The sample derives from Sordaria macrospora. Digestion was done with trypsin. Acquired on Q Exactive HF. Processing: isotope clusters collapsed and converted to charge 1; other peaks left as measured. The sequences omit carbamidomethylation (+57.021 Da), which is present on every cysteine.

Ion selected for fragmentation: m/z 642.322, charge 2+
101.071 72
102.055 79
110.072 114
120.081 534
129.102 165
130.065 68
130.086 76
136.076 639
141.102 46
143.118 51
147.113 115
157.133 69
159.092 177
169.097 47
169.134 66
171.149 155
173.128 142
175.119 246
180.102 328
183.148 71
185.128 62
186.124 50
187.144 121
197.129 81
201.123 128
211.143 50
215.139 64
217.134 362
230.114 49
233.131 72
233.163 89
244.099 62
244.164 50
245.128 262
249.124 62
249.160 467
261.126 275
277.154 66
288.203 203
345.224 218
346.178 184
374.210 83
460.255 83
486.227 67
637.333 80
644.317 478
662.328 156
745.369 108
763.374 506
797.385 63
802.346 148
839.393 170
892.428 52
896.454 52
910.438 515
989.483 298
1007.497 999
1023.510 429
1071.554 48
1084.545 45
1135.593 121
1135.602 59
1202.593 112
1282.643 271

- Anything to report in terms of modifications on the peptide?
  Yes; oxidation on M2.

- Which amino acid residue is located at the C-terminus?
  Arginine, i.e. R.

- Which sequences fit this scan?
  IM[Oxidation]LASDFSDLR - 0.99

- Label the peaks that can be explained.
  175.119 y1+; 288.203 y2+; 637.333 y5+; 839.393 y7+; 910.438 y8+; 1023.510 y9+; 261.126 b2+; 374.210 b3+; 892.428 y8-H2O+; 197.129 b2-CH4SO+; 233.131 a2+; 120.081 Imm-F